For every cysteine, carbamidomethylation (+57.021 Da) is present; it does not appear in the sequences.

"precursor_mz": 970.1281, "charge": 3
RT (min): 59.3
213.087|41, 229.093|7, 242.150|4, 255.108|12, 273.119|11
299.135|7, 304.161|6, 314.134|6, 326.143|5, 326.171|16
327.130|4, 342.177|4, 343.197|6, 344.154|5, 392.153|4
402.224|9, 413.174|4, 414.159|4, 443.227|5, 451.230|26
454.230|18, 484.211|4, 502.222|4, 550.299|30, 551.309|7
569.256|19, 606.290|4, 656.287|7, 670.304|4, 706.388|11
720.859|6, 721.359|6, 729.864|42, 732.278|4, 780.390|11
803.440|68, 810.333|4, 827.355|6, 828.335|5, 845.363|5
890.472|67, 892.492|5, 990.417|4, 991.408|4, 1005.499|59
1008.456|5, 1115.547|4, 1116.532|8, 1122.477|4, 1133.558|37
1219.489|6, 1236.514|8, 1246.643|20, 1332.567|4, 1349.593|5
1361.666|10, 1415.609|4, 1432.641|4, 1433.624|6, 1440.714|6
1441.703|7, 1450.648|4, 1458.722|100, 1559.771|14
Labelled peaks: 1458.722 (y13) | 803.440 (y7) | 890.472 (y8) | 1005.499 (y9) | 729.864 (y13 2+) | 213.087 (int. PD) | 1133.558 (y10) | 550.299 (y4) | 451.230 (y3) | 1246.643 (y11) | 569.256 (int. PDLQD) | 454.230 (int. PDLQ) | 326.171 (int. PDL) | 1559.771 (y14) | 255.108 (b3-H2O) | 780.390 (y14 2+) | 273.119 (b3) | 706.388 (y6) | 1361.666 (y12) | 402.224 (y7 2+) | 1236.514 (b12) | 1116.532 (y10-NH3) | 1441.703 (y13-NH3) | 656.287 (int. PDLQDS) | 229.093 (int. NN) | 314.134 (int. TPD) | 304.161 (y2) | 1219.489 (b12-NH3) | 721.359 (y13-H2O 2+ M+1) | 1433.624 (b14-NH3) | 827.355 (b9-H2O) | 720.859 (y13-H2O 2+) | 1440.714 (y13-H2O) | 845.363 (b9) | 1349.593 (b13) | 443.227 (int. NNLT) | 828.335 (b9-NH3) | 344.154 (b4) | 326.143 (b4-H2O) | 1450.648 (b14) | 1122.477 (b11) | 242.150 (int. LQ) | 414.159 (b5-NH3) | 1115.547 (y10-H2O) | 342.177 (int. NNL) | 990.417 (b10-H2O) | 484.211 (b6-H2O) | 327.130 (b4-NH3) | 1432.641 (b14-H2O) | 732.278 (b8) | 502.222 (b6) | 991.408 (b10-NH3) | 413.174 (b5-H2O) | 1332.567 (b13-NH3)
Rank 1: ANSASAN[+0.9840]DLYNNLTPDLQDSPGVVFER (confidence 0.95)
Mods: deamidation on N7
Theoretical neutral mass: 2907.3523 Da
Mass error: +3.5 ppm
Bond coverage: 19 of 26
Neutral mass: 2907.362 Da
Order taken from the database: A1-S3, S5-A6, N7-D8, Y10-N11, G22-V23, E26-R27

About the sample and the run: Source species: Caulobacter vibrioides. Experimental condition: strain: NA1000 derivative; material: cells; extract: anti-FLAG co-immunoprecipitation after formaldehyde crosslinking. The proteins had been digested by trypsin. Spectra were recorded on Q Exactive Plus using HCD fragmentation.